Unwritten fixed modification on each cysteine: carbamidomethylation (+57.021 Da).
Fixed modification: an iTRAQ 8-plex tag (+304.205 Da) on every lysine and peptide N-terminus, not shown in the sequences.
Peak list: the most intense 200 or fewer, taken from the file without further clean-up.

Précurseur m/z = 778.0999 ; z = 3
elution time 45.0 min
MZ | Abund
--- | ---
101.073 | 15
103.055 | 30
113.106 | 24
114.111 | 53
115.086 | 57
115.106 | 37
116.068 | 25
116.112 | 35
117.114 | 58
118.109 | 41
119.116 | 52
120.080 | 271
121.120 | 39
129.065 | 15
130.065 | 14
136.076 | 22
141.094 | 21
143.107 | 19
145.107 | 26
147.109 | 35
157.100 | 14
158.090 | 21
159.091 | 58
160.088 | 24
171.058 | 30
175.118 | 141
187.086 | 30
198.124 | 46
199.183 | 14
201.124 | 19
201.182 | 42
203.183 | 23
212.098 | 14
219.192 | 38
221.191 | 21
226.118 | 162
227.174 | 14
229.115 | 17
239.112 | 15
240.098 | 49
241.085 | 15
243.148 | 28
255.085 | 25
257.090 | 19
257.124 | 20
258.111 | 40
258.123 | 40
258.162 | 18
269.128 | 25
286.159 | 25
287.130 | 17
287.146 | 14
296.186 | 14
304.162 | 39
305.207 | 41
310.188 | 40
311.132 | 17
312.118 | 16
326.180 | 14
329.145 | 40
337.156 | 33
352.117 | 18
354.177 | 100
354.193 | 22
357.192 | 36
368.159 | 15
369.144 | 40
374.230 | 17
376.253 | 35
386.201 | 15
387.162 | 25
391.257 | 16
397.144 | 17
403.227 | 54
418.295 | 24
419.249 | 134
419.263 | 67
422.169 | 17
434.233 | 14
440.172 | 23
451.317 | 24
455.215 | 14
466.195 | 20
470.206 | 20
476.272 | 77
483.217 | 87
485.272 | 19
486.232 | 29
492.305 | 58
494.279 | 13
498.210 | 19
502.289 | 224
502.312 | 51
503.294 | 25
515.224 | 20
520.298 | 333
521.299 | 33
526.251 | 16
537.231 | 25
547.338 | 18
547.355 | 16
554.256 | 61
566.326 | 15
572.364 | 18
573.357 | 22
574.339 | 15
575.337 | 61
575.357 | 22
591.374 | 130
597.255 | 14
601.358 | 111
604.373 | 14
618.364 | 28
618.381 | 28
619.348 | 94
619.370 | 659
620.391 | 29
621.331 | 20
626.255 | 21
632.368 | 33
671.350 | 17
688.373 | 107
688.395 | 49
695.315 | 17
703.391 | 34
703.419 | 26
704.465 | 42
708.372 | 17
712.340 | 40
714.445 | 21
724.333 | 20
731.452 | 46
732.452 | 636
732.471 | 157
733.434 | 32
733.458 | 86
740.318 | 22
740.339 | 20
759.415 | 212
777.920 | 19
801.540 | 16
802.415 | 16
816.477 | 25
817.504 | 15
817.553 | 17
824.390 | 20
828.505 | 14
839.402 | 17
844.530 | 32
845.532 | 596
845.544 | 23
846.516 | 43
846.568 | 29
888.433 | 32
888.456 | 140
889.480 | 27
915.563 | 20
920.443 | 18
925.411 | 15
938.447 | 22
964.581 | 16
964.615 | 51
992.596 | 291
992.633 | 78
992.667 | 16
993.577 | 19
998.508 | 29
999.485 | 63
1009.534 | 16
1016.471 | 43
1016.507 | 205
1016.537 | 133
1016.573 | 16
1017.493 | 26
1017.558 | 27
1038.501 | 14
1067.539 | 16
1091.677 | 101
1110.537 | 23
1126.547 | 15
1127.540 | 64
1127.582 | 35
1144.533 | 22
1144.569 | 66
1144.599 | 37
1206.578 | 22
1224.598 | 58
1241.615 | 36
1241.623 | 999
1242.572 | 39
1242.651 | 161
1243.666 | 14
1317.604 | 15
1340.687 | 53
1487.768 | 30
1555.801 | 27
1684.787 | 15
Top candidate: NTVILFVPQQEAWVVER 99%
Formula: C101[13C]7H170N27[15N]O29
Calculated mass: 2331.2894 Da
Precursor error: -4.9 ppm
Explained intensity: 58%
Cleavages seen: 16 of 16
Observed mass: 2331.278 Da
Order taken from the database: none
Peaks accounted for:
reporter	113.106
reporter	114.111
reporter	115.106
reporter	116.112
reporter	117.114
reporter	118.109
reporter	119.116
reporter	121.120
y1-NH3	158.090
imm(W)	159.091
y1	175.118
int(PQ-CO)	198.124
int(TV)	201.124
int(PQ)	226.118
int(IL)	227.174
int(VE)	229.115
int(QQ)	257.124
int(AW)	258.123
y2-NH3	287.130
y2	304.162
int(QEA-H2O)	311.132
int(QEA)	329.145
int(PQQ)	354.177
int(AWV)	357.192
y3-NH3	386.201
int(EAW)	387.162
a1	391.257
y3	403.227
b1	419.249
int(PQQE)	483.217
y4-NH3	485.272
int(EAWV)	486.232
a2	492.305
y4	502.289
y4+i	503.294
int(QEAW)	515.224
b2	520.298
b2+i	521.299
int(PQQEA)	554.256
a3	591.374
b3-H2O	601.358
b3	619.370
y5-NH3	671.350
y5	688.373
b4-H2O	714.445
b4	732.452
b4+i	733.458
y6	759.415
b5-NH3	828.505
b5	845.544
y7	888.456
a6	964.615
b6	992.596
y8-H2O	998.508
y8-NH3	999.485
y8	1016.507
b7	1091.677
y9-H2O	1126.547
y9-NH3	1127.540
y9	1144.569
y10-NH3	1224.598
y10	1241.623
y11	1340.687
y12	1487.768

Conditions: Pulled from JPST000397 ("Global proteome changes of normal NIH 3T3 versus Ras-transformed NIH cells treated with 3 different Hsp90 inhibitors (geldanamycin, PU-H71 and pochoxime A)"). Sampled organism(s): Mus musculus. Experimental condition: material: cultured fibroblast cells; time: 24 h treatment; medium: DMEM with 10% fetal bovine serum; mixed in run: normal NIH-3T3 and Ras-transformed NIH-3T3 cells treated with vehicle (DMSO), geldanamycin, PU-H71 or pochoxime A. Cleavage enzyme: trypsin. The instrument in this experiment was TripleTOF 5600.